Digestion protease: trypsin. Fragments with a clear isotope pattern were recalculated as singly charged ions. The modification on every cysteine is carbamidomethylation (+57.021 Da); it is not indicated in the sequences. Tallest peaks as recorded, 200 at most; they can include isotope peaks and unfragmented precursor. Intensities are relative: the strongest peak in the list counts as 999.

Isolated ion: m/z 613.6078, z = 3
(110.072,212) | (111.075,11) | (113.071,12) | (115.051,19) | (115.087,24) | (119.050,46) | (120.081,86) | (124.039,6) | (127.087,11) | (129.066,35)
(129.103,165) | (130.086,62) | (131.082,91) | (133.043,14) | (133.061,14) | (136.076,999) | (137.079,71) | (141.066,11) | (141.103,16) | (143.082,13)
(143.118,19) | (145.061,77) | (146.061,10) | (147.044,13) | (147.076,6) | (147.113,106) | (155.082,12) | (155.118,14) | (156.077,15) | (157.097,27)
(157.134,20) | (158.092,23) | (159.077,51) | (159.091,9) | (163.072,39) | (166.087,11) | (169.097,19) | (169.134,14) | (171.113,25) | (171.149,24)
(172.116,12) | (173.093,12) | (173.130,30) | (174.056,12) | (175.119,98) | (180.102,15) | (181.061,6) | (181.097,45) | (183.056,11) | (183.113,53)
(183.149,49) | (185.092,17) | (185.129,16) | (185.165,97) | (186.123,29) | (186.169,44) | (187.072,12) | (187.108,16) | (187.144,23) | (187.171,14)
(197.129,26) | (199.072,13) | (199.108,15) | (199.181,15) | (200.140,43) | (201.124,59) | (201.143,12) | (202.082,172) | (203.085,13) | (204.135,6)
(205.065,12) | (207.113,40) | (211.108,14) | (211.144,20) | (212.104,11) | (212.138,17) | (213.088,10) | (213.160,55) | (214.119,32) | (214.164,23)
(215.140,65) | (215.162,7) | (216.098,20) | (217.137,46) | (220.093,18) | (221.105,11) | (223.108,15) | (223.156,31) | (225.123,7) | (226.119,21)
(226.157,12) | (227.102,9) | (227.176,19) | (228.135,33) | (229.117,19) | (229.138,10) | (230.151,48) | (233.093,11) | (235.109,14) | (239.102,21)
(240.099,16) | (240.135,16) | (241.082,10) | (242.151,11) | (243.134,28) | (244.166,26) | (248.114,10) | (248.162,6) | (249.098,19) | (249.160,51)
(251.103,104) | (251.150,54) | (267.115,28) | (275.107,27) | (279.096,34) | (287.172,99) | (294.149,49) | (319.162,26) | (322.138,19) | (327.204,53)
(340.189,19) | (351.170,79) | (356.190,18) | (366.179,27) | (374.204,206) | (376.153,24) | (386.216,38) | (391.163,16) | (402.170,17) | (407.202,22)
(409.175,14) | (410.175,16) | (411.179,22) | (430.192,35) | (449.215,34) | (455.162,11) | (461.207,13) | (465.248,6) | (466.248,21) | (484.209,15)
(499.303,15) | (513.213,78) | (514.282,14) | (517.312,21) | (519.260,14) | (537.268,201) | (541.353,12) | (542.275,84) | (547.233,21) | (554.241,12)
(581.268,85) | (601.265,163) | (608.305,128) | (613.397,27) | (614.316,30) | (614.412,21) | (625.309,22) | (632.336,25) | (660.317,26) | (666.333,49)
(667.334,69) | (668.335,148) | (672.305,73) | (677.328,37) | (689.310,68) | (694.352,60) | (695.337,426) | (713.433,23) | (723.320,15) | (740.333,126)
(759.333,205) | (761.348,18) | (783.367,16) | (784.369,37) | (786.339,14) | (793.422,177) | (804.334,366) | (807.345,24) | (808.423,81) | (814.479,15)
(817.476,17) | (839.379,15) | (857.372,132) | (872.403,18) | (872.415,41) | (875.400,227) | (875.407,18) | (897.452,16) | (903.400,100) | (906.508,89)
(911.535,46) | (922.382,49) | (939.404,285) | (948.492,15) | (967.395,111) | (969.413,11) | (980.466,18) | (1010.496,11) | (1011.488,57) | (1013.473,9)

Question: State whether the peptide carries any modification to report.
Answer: Yes. Present: oxidation on M5 and oxidation on M14.

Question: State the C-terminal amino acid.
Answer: K, that is, lysine.

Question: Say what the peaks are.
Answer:
H immonium 110.072
H immonium isotope 111.075
y1-H2O 129.103
y1-NH3 130.086
Y immonium 136.076
Y immonium isotope 137.079
y1 147.113
y2-CH4SO 230.151
b2-NH3 275.107
y3-CH4SO 287.172
y2 294.149
int. SAY 322.138
y3 351.170
y4-CH4SO 374.204
int. LM(ox)D 376.153
int. SAYS 409.175
b3-H2O 411.179
int. YSGM(ox) 455.162
b7++ 484.209
int. HLM(ox)D 513.213
y5-CH4SO 537.268
b4 542.275
y5 601.265
y6-CH4SO 608.305
b5-CH4SO 625.309
y6 672.305
b5 689.310
y7-CH4SO 695.337
b6-CH4SO 740.333
y7 759.333
b6-H2O 786.339
b6 804.334
y8-CH4SO 808.423
y8 872.415
b7-CH4SO 903.400
a7 939.404
b7 967.395

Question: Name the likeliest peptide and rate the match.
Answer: YQHLM(ox)DYLSAYSGM(ox)K (99%)

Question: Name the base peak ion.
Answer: Assignment for m/z 136.076: Y immonium, i.e. the immonium ion of tyrosine.

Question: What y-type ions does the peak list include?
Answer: y1, y2, y3, y5, y6, y7 and y8.